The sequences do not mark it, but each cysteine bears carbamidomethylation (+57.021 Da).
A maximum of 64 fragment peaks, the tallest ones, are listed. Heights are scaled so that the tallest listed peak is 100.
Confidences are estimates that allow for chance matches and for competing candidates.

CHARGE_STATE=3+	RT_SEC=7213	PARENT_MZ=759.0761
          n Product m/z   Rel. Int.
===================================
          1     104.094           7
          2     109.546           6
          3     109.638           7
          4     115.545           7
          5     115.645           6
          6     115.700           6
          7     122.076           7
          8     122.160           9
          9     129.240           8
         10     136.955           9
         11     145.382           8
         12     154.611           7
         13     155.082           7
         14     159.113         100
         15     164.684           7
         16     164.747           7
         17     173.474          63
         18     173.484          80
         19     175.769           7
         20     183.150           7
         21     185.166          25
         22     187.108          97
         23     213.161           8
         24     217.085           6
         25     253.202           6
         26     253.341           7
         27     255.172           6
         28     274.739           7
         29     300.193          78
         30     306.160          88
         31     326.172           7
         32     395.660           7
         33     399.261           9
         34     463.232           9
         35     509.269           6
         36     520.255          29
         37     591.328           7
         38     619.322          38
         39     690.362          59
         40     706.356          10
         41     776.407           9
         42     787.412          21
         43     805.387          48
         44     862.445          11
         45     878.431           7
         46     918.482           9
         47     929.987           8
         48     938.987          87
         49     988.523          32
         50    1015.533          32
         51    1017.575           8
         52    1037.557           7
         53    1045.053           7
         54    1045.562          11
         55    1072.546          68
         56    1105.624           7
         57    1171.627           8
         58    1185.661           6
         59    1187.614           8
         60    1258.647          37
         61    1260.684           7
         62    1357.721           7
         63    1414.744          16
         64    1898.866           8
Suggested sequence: SVIVPLDHGVSVGPIDGLVDMR (confidence 0.99)
Calculated monoisotopic mass: 2274.2042 Da | Precursor mass error: +1.0 ppm | Cleavages seen: 14 of 21 | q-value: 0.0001 | Organism: Nitratidesulfovibrio vulgaris | Measured neutral mass: 2274.206 Da
Fragment assignments:
mz,ion
155.082,int. GP
159.113,a2
185.166,int. VI-CO
187.108,b2
213.161,int. VI
300.193,b3
306.160,y2
326.172,int. PLD
399.261,b4
463.232,int. PLDH
520.255,y4
619.322,int. PLDHGV
690.362,y6
776.407,y15++
805.387,y7
918.482,y8
929.987,y18-H2O++
938.987,y18++
988.523,y19++
1015.533,y9
1017.575,b10
1045.053,y20++
1045.562,y20++ 13C
1072.546,y10
1171.627,y11
1185.661,b12-H2O
1258.647,y12
1260.684,b13
1414.744,y14

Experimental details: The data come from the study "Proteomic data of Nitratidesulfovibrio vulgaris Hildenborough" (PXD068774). The biological material was derived from Nitratidesulfovibrio vulgaris str. Hildenborough. Sample conditions: strain: Hildenborough DSM 644; material: whole cell pellet; treatment: no sulfamethoxazole; dose: 0 µM; medium: hydrogen, acetate, sulfate; time: day 31, late stationary phase; extract: tryptic digest of crude extract. Digestion was done with trypsin. Instrument and fragmentation method: Orbitrap Fusion, HCD.